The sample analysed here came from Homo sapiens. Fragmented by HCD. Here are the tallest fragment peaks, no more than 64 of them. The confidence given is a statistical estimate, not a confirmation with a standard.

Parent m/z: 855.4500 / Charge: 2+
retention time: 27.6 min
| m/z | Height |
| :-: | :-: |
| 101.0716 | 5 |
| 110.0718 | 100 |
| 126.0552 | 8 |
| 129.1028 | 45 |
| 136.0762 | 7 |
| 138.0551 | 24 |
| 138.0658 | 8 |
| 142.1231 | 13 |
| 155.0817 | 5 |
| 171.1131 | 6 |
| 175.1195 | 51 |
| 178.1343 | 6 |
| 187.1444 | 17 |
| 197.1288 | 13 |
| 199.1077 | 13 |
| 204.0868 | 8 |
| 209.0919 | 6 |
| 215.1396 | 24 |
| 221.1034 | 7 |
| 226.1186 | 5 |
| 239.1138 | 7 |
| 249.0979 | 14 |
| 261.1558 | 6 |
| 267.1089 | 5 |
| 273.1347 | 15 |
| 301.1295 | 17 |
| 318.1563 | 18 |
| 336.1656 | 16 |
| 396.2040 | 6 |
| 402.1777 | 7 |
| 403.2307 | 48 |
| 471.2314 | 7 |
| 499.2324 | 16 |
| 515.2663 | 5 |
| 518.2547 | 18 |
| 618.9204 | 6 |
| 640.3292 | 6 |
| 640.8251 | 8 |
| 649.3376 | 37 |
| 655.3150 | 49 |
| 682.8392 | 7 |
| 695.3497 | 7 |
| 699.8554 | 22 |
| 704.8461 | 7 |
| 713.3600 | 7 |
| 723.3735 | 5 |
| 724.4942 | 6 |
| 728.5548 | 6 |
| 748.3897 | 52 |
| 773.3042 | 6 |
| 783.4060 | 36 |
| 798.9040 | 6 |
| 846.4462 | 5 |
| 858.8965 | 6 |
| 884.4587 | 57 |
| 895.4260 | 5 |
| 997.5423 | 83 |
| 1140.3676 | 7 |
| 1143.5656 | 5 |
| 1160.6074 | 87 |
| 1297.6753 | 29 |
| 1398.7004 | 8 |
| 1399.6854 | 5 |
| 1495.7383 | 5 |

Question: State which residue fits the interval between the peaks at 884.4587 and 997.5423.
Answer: The separation is 113.0836, consistent with leucine or isoleucine (L/I) at residue mass 113.0841.

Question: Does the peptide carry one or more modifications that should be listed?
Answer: Modifications to report: none.

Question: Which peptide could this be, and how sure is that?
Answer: LTPTHYLTKHDVER (confident)

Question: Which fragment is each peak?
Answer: 175.12 is y1, 403.23 is y3, 518.25 is y4, 655.32 is y5, 783.41 is y6, 884.46 is y7, 997.54 is y8, 1160.61 is y9, 1297.68 is y10, 649.34 is y10^2+, 1398.70 is y11, 699.86 is y11^2+, 1495.74 is y12, 748.39 is y12^2+, 798.90 is y13^2+, 215.14 is b2, 713.36 is b6, 1143.57 is y9-NH3, 640.33 is y10-H2O^2+, 640.83 is y10-NH3^2+, 197.13 is b2-H2O, 695.35 is b6-H2O, 187.14 is a2, 846.45 is p-H2O^2+, 171.11 is internal TP-CO, 199.11 is internal TP, 221.10 is internal TH-H2O, 239.11 is internal TH, 273.13 is internal HY-CO, 301.13 is internal HY, 318.16 is internal PTH-H2O, 336.17 is internal PTH, 402.18 is internal THY, 499.23 is internal PTHY, 110.07 is Imm-H, 136.08 is Imm-Y